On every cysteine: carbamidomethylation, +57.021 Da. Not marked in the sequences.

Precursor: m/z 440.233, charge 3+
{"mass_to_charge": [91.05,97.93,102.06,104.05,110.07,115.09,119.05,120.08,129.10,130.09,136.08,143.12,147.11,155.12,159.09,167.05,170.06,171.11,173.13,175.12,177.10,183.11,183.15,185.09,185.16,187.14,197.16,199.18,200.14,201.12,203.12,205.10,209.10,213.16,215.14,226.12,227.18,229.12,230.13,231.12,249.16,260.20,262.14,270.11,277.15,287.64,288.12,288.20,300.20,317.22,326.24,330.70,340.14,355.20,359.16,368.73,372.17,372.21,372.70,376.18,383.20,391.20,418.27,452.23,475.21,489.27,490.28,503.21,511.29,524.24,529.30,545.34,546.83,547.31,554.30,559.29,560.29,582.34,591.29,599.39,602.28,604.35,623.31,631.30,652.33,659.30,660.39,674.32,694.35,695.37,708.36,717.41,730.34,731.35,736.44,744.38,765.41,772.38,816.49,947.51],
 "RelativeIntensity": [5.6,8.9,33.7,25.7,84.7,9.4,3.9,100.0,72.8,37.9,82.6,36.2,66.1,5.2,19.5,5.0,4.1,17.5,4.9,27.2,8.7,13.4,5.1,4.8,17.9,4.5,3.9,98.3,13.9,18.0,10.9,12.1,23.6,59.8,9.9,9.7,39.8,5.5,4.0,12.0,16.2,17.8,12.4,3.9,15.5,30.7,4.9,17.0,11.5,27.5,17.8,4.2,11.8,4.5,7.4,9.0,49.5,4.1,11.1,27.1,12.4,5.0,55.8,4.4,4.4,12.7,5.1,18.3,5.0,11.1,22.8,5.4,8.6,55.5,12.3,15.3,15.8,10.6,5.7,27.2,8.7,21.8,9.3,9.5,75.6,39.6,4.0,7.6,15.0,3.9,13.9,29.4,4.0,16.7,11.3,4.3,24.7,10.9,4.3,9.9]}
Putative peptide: YAHMVGLETGLK
Probability: 99%
Modifications: none
Theoretical neutral mass: 1317.6751 Da
Backbone bonds with an ion: 9 of 11
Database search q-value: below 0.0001
Order not fixed by the main ion series: Y1-H3
What each peak is: {"147.11": "y1", "260.20": "y2", "317.22": "y3", "418.27": "y4", "547.31": "y5", "660.39": "y6", "330.70": "y6^2", "717.41": "y7", "816.49": "y8", "372.17": "b3", "503.21": "b4", "602.28": "b5", "659.30": "b6", "772.38": "b7", "129.10": "y1-H2O", "130.09": "y1-NH3", "201.12": "y4-NH3^2", "529.30": "y5-H2O", "475.21": "a4", "631.30": "a6", "744.38": "a7", "270.11": "int ETG-H2O", "288.12": "int ETG", "340.14": "int AHM", "102.06": "Imm-E", "104.05": "Imm-M", "110.07": "Imm-H", "136.08": "Imm-Y"}

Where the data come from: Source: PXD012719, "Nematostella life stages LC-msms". The origin of the sample is Nematostella vectensis. The proteins underwent trypsin digestion. These are HCD spectra acquired on Q Exactive.